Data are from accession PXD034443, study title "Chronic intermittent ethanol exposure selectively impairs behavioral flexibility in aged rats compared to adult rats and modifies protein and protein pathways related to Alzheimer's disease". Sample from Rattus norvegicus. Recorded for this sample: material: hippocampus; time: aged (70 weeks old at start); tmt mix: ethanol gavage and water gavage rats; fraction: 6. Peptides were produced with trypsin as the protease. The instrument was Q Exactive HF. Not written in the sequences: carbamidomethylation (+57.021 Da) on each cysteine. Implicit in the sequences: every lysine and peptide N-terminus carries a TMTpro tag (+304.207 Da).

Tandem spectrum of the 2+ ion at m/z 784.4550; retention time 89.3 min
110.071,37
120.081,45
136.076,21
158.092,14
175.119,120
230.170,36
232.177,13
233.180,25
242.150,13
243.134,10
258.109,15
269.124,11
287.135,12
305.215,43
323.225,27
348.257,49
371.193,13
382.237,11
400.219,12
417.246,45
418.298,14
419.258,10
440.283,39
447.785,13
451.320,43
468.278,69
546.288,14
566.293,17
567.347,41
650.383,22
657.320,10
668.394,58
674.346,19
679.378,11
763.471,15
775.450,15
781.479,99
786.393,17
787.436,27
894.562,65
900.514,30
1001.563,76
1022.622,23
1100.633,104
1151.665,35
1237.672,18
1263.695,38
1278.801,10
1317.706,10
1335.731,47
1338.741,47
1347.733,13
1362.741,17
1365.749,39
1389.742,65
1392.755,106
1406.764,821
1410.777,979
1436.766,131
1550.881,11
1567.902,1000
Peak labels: y1 175.119, y3 417.246, y4 546.288, y5 674.346, y6 787.436, y7 900.514, y8 1001.563, y9 1100.633, b1 468.278, b2 567.347, b3 668.394, b4 781.479, b5 894.562, b6 1022.622, b7 1151.665, y1-NH3 158.092, y2-NH3 287.135, y3-NH3 400.219, y5-NH3 657.320, b3-H2O 650.383, b4-H2O 763.471, a1 440.283, p-H2O++ 775.450, p 1567.902, int(LQE) 371.193, immonium Y 136.076, whole tag 305.215
Sequence: YVTLLQELER (99%)
Mods: only the fixed ones
Formula: C65[13C]7H119N15[15N]2O21
Calculated monoisotopic mass: 1566.8942 Da
Precursor error: +0.8 ppm
Share of listed intensity explained: 42%
Bonds covered: 8 of 9
Measured neutral mass: 1566.895 Da
Residues whose order the peaks leave open: L8-E9